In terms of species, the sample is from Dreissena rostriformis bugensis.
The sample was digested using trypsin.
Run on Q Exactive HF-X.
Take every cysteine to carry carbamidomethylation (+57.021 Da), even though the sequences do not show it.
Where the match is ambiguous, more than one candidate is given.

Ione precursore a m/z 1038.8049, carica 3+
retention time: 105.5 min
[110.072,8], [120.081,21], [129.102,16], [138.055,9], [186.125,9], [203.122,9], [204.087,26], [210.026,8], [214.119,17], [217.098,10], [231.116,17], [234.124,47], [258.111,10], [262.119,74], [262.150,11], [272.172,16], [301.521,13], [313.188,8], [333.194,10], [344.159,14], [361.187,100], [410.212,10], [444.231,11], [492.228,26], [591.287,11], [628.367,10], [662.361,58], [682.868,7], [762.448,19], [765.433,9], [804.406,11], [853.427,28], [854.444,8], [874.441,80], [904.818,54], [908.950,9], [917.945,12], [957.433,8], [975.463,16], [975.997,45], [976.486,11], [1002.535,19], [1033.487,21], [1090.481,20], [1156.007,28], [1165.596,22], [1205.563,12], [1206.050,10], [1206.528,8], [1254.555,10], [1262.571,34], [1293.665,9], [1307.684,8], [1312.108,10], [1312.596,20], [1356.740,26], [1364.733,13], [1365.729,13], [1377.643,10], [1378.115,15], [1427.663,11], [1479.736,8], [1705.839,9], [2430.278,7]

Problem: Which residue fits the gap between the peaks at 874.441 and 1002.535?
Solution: The spacing comes out at 128.094. That corresponds to lysine (K), residue mass 128.095.

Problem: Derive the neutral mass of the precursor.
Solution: It is 3113.393 Da, since (m/z − 1.00728) × 3 gives that value.

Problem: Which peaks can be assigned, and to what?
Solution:
* 272.172 = y2 +PR
* 662.361 = y6
* 874.441 = y8 +PD
* 1002.535 = y9 +K
* 1165.596 = y10 +Y
* 1364.733 = y12 +AK
* 682.868 = y12^2+
* 1479.736 = y13 +D
* 1705.839 = y15 +PE
* 853.427 = y15^2+
* 917.945 = y16^2+ +E
* 975.463 = y17^2+ +D
* 1090.481 = y19^2+ +DD
* 1156.007 = y20^2+ +M
* 1205.563 = y21^2+ +V
* 1262.571 = y22^2+ +N
* 1312.108 = y23^2+ +V
* 1377.643 = y24^2+ +M
* 262.119 = b2 +NF
* 361.187 = b3 +V
* 492.228 = b4 +M
* 591.287 = b5 +V
* 804.406 = b7 +NV
* 908.950 = y16-H2O^2+
* 344.159 = b3-NH3
* 234.124 = a2
* 333.194 = a3
* 186.125 = internal VN-CO
* 203.122 = internal VM-CO
* 214.119 = internal VN
* 231.116 = internal VM
* 313.188 = internal VNV
* 120.081 = imm. F
* 1365.729 = y12 M+1

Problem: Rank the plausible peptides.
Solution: NFVMVNVMDDDEPEDAKYKPDGGYIPR [99%]

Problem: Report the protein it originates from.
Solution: Thioredoxin domain-containing protein 12 (DPMN_092830, A0A9D4L333, Dreissena polymorpha), residues 81 to 107.